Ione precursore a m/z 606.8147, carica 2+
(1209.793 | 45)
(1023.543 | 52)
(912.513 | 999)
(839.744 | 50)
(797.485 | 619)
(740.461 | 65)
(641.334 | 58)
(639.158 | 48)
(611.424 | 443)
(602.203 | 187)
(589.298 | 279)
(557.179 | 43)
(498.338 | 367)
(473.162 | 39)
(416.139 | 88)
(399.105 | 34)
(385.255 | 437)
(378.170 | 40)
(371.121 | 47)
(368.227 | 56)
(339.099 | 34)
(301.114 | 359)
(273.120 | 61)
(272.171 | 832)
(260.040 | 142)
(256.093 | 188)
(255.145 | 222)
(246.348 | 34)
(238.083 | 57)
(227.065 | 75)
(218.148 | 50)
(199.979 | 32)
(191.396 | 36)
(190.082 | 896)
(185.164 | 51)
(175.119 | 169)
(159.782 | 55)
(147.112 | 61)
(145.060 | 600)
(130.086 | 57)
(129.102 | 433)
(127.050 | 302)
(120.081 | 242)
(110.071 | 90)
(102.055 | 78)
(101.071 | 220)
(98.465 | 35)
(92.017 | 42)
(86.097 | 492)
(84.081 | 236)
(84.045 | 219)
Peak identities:
| m/z | ion |
|---|---|
| 175.119 | y1 |
| 272.171 | y2 |
| 385.255 | y3 |
| 498.338 | y4 |
| 611.424 | y5 |
| 740.461 | y6 |
| 797.485 | y7 |
| 912.513 | y8 |
| 301.114 | b2 |
| 416.139 | b3 |
| 473.162 | b4 |
| 602.203 | b5 |
| 255.145 | y2-NH3 |
| 368.227 | y3-NH3 |
| 1023.543 | y9-NH3 |
| 145.060 | a1 |
| 273.120 | a2 |
| 84.045 | imm(E-H2O) |
| 86.097 | imm(L/I) |
| 101.071 | imm(Q) |
| 102.055 | imm(E) |
ID: [Carbamidomethyl]-DQDGEILLPR
Posterior probability: 70%
Other candidates: D[Carbamidomethyl]QDGEILLPR (5%); another sequence or form (25%)
The doubt is over which residue is modified.
Measured neutral mass: 1211.615 Da

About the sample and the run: The sample originates from Homo sapiens. Sample conditions: material: cerebrospinal fluid. Digestion enzyme: trypsin. The instrument used was Q Exactive. These are deconvoluted peaks, so an ion of higher charge, the precursor included, can appear at its 1+ m/z.